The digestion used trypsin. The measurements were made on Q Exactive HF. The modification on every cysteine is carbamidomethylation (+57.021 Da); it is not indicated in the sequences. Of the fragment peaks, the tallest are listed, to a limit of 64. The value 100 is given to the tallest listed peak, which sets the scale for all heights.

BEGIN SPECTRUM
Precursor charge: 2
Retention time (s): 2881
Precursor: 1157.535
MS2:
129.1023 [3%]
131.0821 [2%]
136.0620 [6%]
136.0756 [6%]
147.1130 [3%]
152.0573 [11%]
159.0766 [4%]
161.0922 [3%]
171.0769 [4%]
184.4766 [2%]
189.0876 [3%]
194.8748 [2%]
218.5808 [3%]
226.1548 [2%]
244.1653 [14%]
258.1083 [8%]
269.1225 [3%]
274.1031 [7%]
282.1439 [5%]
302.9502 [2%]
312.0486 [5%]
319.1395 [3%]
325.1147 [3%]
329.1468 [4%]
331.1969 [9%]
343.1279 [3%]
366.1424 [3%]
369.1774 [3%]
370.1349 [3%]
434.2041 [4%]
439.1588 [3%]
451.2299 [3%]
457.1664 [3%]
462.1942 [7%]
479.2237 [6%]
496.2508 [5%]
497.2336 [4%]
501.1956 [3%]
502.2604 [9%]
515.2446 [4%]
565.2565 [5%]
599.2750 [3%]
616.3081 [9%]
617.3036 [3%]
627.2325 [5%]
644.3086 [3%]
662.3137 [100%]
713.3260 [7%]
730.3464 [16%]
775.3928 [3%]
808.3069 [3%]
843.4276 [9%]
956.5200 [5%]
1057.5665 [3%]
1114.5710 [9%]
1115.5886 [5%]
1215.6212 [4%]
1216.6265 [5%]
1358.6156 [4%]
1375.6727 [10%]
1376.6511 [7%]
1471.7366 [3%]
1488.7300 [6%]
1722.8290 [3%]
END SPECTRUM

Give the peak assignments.
y1 = 147.1130; y2 = 244.1653; y3 = 331.1969; y5 = 502.2604; y6 = 616.3081; y7 = 730.3464; y8 = 843.4276; y9 = 956.5200; y10 = 1057.5665; y11 = 1114.5710; y12 = 1215.6212; y13 = 1375.6727; y14 = 1488.7300; b2 = 189.0876; y1-H2O = 129.1023; y2-H2O = 226.1548; y6-NH3 = 599.2750; y7-NH3 = 713.3260; y13-NH3 = 1358.6156; y14-NH3 = 1471.7366; b2-H2O = 171.0769; b3-H2O = 258.1083; b4-H2O = 329.1468; b6-H2O = 501.1956; b9-H2O = 808.3069; a2 = 161.0922; int. SAD = 274.1031; immonium Y = 136.0756; y12 iso1 = 1216.6265

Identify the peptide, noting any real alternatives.
TSSADGGSYICTGTLLNNGNSPK 0.99

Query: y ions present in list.
y1, y2, y3, y5, y6, y7, y8, y9, y10, y11, y12, y13 and y14.

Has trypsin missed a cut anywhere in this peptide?
Zero.